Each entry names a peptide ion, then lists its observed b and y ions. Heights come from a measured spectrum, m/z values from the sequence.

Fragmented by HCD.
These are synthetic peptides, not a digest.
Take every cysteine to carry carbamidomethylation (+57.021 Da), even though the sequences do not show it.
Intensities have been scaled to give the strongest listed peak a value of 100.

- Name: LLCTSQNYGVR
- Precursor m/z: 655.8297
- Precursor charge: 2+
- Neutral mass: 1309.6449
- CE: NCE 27
175.119,12 <y1+> / 227.175,40 <b2+> / 274.187,3 <y2+> / 331.209,20 <y3+> / 387.206,26 <b3+>
412.206,1 <y7++> / 462.730,1 <y8++> / 494.272,13 <y4+> / 542.746,74 <y9++> / 575.286,1 <b5+>
599.288,12 <y10++> / 608.315,20 <y5+> / 703.344,1 <b6+> / 736.374,23 <y6+> / 817.387,1 <b7+>
823.406,64 <y7+> / 924.453,78 <y8+> / 980.451,1 <b8+> / 1084.484,100 <y9+> / 1136.541,1 <b10+>
1197.568,4 <y10+>
$$$$

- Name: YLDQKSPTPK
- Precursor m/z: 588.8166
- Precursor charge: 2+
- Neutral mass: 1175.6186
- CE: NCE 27
244.166,81 <y2+> / 277.155,40 <b2+> / 345.213,3 <y3+> / 392.182,23 <b3+> / 393.229,11 <y7++>
442.266,12 <y4+> / 450.743,63 <y8++> / 507.285,44 <y9++> / 515.764,2 <b9++> / 520.240,14 <b4+>
529.298,43 <y5+> / 648.335,12 <b5+> / 657.393,27 <y6+> / 735.367,15 <b6+> / 785.452,28 <y7+>
832.420,2 <b7+> / 900.479,100 <y8+> / 933.468,37 <b8+> / 1013.563,7 <y9+>
$$$$

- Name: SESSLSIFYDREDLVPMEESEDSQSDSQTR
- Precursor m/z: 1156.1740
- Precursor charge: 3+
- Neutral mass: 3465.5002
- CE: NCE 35
175.119,39 <y1+> / 217.082,61 <b2+> / 276.167,14 <y2+> / 304.114,13 <b3+> / 491.257,100 <y4+>
606.284,13 <y5+> / 693.316,34 <y6+> / 821.375,20 <y7+> / 908.407,85 <y8+> / 1023.434,35 <y9+>
1152.476,24 <y10+> / 1239.508,36 <y11+> / 1368.551,23 <y12+> / 1497.594,14 <y13+> / 1529.675,42 <b13+>
1642.760,17 <b14+> / 1725.687,18 <y15+>
$$$$